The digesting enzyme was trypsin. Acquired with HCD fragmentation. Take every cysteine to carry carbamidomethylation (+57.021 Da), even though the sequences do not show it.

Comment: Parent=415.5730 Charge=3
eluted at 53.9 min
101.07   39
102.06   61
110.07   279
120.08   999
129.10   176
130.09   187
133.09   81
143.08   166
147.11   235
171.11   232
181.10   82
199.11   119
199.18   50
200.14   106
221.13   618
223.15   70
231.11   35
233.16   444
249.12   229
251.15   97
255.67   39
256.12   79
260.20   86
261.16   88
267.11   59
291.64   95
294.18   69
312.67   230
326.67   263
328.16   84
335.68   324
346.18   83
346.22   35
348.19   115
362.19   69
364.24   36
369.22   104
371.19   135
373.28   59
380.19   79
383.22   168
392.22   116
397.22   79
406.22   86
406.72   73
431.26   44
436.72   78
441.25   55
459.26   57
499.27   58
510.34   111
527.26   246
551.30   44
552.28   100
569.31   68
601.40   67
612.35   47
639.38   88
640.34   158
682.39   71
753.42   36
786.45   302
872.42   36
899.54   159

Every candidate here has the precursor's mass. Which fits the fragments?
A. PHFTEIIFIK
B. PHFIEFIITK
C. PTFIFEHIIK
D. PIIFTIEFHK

Answer: C
Matched b and y ion counts: 2 for A, 1 for B, 13 for C and 1 for D.

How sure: 99%
Fragment assignments:
102.06 → imm(E)
110.07 → imm(H)
120.08 → imm(F)
129.10 → y1-H2O
130.09 → y1-NH3
147.11 → y1
171.11 → a2
181.10 → b2-H2O
199.11 → b2
255.67 → y4²⁺
260.20 → y2
328.16 → b3-H2O
346.18 → b3
362.19 → internal EHI-H2O
364.24 → internal HII
373.28 → y3
380.19 → internal EHI
431.26 → a4
436.72 → b7²⁺
441.25 → b4-H2O
459.26 → b4
510.34 → y4
527.26 → internal IFEH
639.38 → y5
786.45 → y6
872.42 → b7
899.54 → y7